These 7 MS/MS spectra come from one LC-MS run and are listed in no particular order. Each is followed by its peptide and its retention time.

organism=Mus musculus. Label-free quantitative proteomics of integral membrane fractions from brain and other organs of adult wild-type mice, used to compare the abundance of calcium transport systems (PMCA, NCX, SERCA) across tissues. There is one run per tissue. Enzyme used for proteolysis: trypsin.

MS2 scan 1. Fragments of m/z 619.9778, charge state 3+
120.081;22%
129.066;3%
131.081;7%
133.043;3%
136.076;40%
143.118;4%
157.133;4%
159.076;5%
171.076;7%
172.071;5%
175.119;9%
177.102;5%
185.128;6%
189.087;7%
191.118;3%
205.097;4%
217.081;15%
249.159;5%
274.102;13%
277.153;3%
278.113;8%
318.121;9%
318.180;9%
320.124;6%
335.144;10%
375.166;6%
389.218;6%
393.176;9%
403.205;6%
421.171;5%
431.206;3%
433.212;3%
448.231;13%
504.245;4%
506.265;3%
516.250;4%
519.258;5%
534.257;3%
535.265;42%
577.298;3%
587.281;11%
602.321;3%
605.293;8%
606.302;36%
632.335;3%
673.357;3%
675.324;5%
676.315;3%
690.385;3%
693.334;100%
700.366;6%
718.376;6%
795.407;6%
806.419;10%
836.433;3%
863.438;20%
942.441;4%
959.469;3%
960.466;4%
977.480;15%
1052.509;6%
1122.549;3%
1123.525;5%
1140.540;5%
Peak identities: 120.081 is imm. F, 131.081 is internal SA-CO, 133.043 is imm. C(cam), 136.076 is imm. Y, 157.133 is internal LA-CO, 159.076 is internal SA, 172.071 is internal NG, 175.119 is y1, 177.102 is internal GF-CO, 185.128 is internal LA, 189.087 is a2, 205.097 is internal GF, 217.081 is b2, 249.159 is internal LY-CO, 274.102 is b3, 277.153 is internal LY, 278.113 is internal YN, 318.121 is y2-NH3, 318.180 is internal GFL, 320.124 is internal DGF, 389.218 is internal GFLA, 393.176 is a4, 421.171 is b4, 431.206 is y3-NH3, 448.231 is y3, 516.250 is b5-H2O, 534.257 is b5, 535.265 is y4, 577.298 is a6, 587.281 is b6-H2O, 605.293 is b6, 606.302 is y5, 675.324 is y6-H2O, 690.385 is a7, 693.334 is y6, 700.366 is b7-H2O, 718.376 is b7, 806.419 is y7, 863.438 is y8, 959.469 is y9-H2O, 977.480 is y9, 1052.509 is b10, 1123.525 is y10-NH3, 1140.540 is y10
Candidate peptides:
  TDGFLALYNGLSASLC(cam)R (prob. 0.99)
Retention time: 136.8 min

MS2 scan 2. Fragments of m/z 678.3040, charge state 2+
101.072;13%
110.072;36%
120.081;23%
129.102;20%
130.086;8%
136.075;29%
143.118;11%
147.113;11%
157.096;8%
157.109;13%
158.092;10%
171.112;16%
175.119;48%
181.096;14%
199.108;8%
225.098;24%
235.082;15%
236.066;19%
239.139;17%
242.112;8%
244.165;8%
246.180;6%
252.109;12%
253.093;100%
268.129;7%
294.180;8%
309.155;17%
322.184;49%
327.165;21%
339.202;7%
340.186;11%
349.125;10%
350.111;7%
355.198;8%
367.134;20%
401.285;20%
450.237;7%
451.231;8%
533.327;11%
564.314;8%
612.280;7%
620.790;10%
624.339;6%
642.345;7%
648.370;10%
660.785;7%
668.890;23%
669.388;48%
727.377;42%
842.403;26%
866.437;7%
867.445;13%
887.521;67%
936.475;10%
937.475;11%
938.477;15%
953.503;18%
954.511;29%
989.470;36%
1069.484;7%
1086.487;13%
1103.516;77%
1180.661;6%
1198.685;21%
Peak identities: 110.072 is imm. H, 120.081 is imm. F, 136.075 is imm. Y, 157.109 is y1-H2O, 158.092 is y1-NH3, 175.119 is y1, 225.098 is a2, 235.082 is b2-H2O, 252.109 is internal HN, 253.093 is b2, 322.184 is y2, 349.125 is b3-H2O, 350.111 is b3-NH3, 367.134 is b3, 451.231 is y3, 564.314 is y4, 612.280 is y9-NH3^2, 620.790 is y9^2, 727.377 is y5, 842.403 is y6, 989.470 is y7, 1086.487 is y8-NH3, 1103.516 is y8
Candidate peptides:
  DHNFDYLEFR (prob. 0.99)
Retention time: 98.5 min

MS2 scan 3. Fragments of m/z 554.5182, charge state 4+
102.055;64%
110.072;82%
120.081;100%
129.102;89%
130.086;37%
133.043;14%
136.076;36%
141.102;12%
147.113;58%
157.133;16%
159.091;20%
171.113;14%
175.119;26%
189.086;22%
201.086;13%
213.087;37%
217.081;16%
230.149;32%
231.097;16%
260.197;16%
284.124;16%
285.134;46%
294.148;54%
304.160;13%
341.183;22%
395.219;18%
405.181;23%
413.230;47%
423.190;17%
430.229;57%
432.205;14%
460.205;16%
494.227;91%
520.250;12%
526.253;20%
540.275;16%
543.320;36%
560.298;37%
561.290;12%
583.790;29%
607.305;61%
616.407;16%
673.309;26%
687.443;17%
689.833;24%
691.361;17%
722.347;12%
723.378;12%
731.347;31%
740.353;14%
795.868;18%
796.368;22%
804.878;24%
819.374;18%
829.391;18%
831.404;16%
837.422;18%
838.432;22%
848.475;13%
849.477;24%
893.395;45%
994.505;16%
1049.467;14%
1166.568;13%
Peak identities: 102.055 is imm. E, 110.072 is imm. H, 120.081 is imm. F, 129.102 is y1-H2O, 130.086 is y1-NH3, 147.113 is y1, 189.086 is internal DT-CO, 201.086 is internal AE, 213.087 is internal PD, 217.081 is internal DT, 230.149 is y2-CH4SO, 231.097 is internal TE, 285.134 is internal FH, 294.148 is y2, 304.160 is y5^2, 395.219 is b3-H2O, 405.181 is y3-H2O, 413.230 is b3, 423.190 is y3, 430.229 is y4-CH4SO, 432.205 is internal FHF, 494.227 is y4, 520.250 is internal PGDIH, 540.275 is b9^2, 560.298 is b4, 583.790 is b10^2, 607.305 is y5, 689.833 is b12^2, 731.347 is b13-H2O^2, 740.353 is b13^2, 795.868 is b14-H2O^2, 796.368 is b14-NH3^2, 804.878 is b14^2, 819.374 is y15-H2O^2, 829.391 is b7, 893.395 is y16-NH3^2, 1166.568 is b10
Candidate peptides:
  KFHFPGDIHSPDTELAEM(ox)K (prob. 0.99)
Retention time: 81.8 min

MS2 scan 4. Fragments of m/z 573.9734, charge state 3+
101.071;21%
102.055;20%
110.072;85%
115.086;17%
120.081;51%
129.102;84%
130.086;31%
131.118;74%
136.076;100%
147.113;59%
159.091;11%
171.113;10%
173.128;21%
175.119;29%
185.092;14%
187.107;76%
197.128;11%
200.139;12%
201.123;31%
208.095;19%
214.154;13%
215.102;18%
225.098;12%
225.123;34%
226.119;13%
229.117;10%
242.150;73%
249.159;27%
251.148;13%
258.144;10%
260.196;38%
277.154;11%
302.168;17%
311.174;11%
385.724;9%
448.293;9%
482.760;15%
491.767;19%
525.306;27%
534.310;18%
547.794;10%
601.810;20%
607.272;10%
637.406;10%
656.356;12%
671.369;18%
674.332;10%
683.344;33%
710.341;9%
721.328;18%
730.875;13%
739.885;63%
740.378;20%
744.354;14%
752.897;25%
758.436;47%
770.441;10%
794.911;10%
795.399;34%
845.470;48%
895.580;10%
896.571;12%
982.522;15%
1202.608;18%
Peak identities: 101.071 is imm. Q, 110.072 is imm. H, 129.102 is y1-H2O, 130.086 is y1-NH3, 136.076 is imm. Y, 147.113 is y1, 185.092 is internal SP, 187.107 is internal SV, 214.154 is a2, 225.098 is internal HS, 225.123 is b2-NH3, 242.150 is b2, 249.159 is internal LY-CO, 260.196 is y2, 277.154 is internal LY, 482.760 is y9-H2O^2, 491.767 is y9^2, 601.810 is y11^2, 674.332 is y12-H2O^2, 683.344 is y12^2, 739.885 is y13^2, 758.436 is y7, 794.911 is y14-H2O^2, 795.399 is y14-NH3^2, 845.470 is y8, 982.522 is y9, 1202.608 is y11
Candidate peptides:
  LQLYGYHSPTNSVLK (prob. 0.99)
Retention time: 85.9 min

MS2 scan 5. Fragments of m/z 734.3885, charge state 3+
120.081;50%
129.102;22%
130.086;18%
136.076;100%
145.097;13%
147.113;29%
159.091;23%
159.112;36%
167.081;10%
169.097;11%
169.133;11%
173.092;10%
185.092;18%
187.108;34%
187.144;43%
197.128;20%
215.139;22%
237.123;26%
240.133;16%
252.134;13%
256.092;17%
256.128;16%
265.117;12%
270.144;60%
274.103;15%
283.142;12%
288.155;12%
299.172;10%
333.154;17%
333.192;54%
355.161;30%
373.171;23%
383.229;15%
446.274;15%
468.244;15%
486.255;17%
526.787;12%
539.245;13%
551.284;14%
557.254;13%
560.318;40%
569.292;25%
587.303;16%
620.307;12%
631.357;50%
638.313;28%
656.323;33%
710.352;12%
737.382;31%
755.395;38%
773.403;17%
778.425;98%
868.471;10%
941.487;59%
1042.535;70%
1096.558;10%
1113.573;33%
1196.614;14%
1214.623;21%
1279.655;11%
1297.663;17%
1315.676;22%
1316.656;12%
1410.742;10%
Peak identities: 120.081 is imm. F, 129.102 is y1-H2O, 130.086 is y1-NH3, 136.076 is imm. Y, 145.097 is internal TA-CO, 147.113 is y1, 159.091 is imm. W, 159.112 is a2, 169.097 is b2-H2O, 173.092 is internal TA, 187.108 is b2, 187.144 is internal TI-CO, 197.128 is internal TI-H2O, 215.139 is internal TI, 237.123 is internal TY-CO, 256.092 is internal DGT-H2O, 265.117 is internal TY, 270.144 is b3-H2O, 274.103 is internal DGT, 288.155 is b3, 299.172 is internal ANL, 333.154 is internal FAN, 333.192 is y2, 373.171 is internal DGTV, 383.229 is b4-H2O, 446.274 is y3, 560.318 is y4, 631.357 is y5, 656.323 is b7-H2O, 755.395 is b8-H2O, 773.403 is b8, 778.425 is y6, 868.471 is b9-H2O, 941.487 is y7, 1042.535 is y8, 1113.573 is y9, 1196.614 is y10-H2O, 1214.623 is y10, 1297.663 is y11-H2O, 1315.676 is y11, 1410.742 is y12-H2O
Candidate peptides:
  VSTIDGTVITTATYFANLWK (prob. 0.99)
Retention time: 144.1 min

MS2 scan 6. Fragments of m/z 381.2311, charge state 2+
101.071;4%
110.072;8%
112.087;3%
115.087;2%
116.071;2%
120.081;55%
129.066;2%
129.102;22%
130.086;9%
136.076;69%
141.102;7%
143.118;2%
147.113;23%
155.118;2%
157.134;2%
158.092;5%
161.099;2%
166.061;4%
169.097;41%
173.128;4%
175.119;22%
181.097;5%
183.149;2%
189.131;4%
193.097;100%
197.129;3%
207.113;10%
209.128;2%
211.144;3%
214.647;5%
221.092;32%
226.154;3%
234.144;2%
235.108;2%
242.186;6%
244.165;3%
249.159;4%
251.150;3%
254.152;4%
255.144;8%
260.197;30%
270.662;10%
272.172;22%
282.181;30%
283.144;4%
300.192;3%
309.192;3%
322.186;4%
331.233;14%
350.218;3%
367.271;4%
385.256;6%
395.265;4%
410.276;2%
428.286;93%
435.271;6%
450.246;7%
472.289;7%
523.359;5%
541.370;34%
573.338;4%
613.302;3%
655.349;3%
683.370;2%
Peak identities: 129.102 is y1-H2O, 130.086 is y1-NH3, 136.076 is imm. Y, 141.102 is internal PA-CO, 147.113 is y1, 169.097 is internal PA, 183.149 is internal IP-CO, 193.097 is a2, 211.144 is internal IP, 214.647 is y4^2, 221.092 is b2, 242.186 is y2-H2O, 260.197 is y2, 282.181 is internal IPA, 331.233 is y3, 395.265 is internal IPAL, 410.276 is y4-H2O, 428.286 is y4, 541.370 is y5
Candidate peptides:
  GYIPALK (prob. 0.99)
Retention time: 72.0 min

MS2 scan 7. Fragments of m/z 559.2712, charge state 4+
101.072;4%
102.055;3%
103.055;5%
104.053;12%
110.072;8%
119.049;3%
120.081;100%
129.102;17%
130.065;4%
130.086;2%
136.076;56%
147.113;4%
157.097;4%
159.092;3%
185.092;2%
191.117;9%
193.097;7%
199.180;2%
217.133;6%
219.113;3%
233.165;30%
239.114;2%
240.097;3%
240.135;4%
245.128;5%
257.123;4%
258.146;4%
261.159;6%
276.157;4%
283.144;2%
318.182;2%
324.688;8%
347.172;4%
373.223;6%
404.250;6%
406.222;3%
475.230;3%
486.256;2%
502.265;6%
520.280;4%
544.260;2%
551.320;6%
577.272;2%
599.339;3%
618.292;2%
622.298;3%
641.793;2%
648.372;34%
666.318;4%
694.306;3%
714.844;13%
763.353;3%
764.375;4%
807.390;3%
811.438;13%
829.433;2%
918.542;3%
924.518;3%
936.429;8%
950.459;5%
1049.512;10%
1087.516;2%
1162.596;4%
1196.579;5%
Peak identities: 101.072 is imm. Q, 102.055 is imm. E, 110.072 is imm. H, 120.081 is imm. F, 129.102 is y1-H2O, 130.086 is y1-NH3, 147.113 is y1, 159.092 is imm. W, 191.117 is a2, 219.113 is b2, 258.146 is y2-H2O, 276.157 is y2, 347.172 is b3, 475.230 is b4, 544.260 is y8^2, 622.298 is b5, 666.318 is y10^2, 714.844 is y11^2, 764.375 is y6, 950.459 is y7, 1087.516 is y8
Candidate peptides:
  AFQQFPSPPFHWFFGHEK (prob. 0.99)
Looks chimeric with: FLGYTEKDLELLYPFKEK (4+, m/z 559.05): 261.159 is b2, 318.182 is b3, 404.250 is y3, 551.320 is y4, 648.372 is y5, 811.438 is y6, 924.518 is y7, 1196.579 is b10
Retention time: 128.8 min